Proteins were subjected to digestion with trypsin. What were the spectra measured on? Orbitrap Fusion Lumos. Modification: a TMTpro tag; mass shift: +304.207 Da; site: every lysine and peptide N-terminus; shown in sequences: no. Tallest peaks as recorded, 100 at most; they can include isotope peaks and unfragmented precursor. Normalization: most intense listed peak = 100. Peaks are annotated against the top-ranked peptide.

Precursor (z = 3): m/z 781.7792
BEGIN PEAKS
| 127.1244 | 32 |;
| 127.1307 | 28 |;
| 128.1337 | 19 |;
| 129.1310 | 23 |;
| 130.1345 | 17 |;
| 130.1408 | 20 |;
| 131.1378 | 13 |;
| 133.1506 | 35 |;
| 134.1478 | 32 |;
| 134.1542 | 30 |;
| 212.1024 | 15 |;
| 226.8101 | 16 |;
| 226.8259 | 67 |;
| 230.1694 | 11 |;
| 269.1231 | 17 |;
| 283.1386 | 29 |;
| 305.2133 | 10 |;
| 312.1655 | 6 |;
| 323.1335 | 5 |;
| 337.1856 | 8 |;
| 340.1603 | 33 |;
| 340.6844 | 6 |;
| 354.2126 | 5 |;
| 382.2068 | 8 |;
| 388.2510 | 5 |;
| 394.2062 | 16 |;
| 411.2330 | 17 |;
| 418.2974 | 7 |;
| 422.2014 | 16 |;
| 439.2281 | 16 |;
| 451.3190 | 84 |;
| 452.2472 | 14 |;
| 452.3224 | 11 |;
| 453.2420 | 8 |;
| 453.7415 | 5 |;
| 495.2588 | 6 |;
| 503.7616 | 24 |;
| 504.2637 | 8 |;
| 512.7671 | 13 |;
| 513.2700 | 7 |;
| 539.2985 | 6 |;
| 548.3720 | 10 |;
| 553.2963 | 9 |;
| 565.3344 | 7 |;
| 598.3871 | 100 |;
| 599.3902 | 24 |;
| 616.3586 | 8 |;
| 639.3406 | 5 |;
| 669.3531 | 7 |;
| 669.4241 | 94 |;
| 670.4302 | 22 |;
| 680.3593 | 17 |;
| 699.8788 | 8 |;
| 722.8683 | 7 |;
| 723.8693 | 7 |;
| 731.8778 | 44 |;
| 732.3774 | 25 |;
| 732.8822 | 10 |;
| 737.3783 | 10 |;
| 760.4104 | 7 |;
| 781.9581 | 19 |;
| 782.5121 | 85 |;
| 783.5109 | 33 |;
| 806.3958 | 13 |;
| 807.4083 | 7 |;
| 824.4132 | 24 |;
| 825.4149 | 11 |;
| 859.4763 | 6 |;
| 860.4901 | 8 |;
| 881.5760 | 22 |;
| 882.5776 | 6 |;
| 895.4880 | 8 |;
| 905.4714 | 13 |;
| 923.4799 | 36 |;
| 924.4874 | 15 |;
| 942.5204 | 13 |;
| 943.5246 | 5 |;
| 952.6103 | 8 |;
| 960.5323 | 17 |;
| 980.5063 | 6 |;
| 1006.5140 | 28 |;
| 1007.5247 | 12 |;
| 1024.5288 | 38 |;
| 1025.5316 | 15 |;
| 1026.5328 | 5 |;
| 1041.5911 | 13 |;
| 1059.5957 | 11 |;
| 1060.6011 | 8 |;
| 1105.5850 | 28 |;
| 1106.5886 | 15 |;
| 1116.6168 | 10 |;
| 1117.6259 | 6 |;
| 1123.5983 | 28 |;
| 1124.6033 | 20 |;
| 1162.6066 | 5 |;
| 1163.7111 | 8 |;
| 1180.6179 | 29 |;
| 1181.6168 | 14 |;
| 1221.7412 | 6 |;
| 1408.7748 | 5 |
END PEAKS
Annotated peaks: 451.32 y1 +K, 598.39 y2 +F, 669.42 y3 +A, 881.58 y5 +VL, 952.61 y6 +A, 1163.71 y8 +PN, 452.25 b1 +M(ox), 565.33 b2 +I, 680.36 b3 +D, 737.38 b4 +G, 824.41 b5 +S, 923.48 b6 +V, 1024.53 b7 +T, 1123.60 b8 +V, 1180.62 b9 +G, 616.36 b3-CH4SO, 760.41 b5-CH4SO, 806.40 b5-H2O, 905.47 b6-H2O, 960.53 b7-CH4SO, 1006.51 b7-H2O, 1059.60 b8-CH4SO, 1105.59 b8-H2O, 1116.62 b9-CH4SO, 1162.61 b9-H2O, 895.49 a6, 212.10 int PN, 269.12 int GPN, 283.14 int PNA, 340.16 int GPNA, 382.21 int PNAV, 305.21 cleaved tag, 127.12 reporter ion, 127.13 reporter ion, 128.13 reporter ion, 129.13 reporter ion, 130.13 reporter ion, 130.14 reporter ion, 131.14 reporter ion, 133.15 reporter ion, 134.15 reporter ion, 134.15 reporter ion, 452.32 y1 M+1, 599.39 y2 M+1, 670.43 y3 M+1, 825.41 b5 M+1, 882.58 y5 M+1, 924.49 b6 M+1, 1007.52 b7-H2O M+1, 1025.53 b7 M+1, 1026.53 b7 M+2, 1060.60 b8-CH4SO M+1, 1106.59 b8-H2O M+1, 1117.63 b9-CH4SO M+1, 1124.60 b8 M+1, 1181.62 b9 M+1
ID: M(ox)IDGSVTVGPNAVLAFK, firm
Theoretical neutral mass: 2342.3165 Da
Error: -0.3 ppm
Bond coverage: 14 of 16
Observed mass: 2342.316 Da
Stretches of unproven order: P10-N11, V13-L14